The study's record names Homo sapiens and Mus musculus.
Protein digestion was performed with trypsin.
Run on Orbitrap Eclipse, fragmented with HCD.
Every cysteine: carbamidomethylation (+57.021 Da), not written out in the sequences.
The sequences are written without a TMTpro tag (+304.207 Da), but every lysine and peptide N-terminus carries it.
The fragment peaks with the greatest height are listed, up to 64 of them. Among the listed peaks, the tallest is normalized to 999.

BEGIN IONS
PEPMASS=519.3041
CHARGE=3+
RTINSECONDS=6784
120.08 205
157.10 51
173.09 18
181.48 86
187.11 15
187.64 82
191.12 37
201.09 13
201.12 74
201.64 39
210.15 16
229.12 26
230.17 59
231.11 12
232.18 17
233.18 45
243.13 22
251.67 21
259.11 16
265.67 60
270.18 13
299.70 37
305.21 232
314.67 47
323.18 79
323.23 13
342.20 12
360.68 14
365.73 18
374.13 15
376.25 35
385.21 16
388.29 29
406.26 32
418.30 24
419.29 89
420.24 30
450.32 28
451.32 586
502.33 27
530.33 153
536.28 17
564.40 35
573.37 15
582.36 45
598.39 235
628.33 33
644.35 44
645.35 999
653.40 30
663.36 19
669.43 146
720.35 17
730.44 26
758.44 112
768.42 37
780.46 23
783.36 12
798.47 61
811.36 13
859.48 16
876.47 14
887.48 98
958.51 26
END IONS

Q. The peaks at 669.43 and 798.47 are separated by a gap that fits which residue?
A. Spacing 129.04 -> glutamate (E), residue mass 129.04.

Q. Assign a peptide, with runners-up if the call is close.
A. PQDIEAFK
Confidence: confident

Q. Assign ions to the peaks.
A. imm(F) at 120.08; internal-EA-CO at 173.09; internal-EA at 201.09; internal-DI-CO at 201.12; internal-DI at 229.12; internal-IE at 243.13; y2++ at 299.70; tag ion at 305.21; y1 at 451.32; a2 at 502.33; b2 at 530.33; y2 at 598.39; b3-NH3 at 628.33; b3 at 645.35; y3 at 669.43; a4 at 730.44; b4 at 758.44; y4-H2O at 780.46; y4 at 798.47; a5 at 859.48; b5 at 887.48; b6 at 958.51

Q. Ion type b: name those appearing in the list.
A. b2, b3, b4, b5 and b6.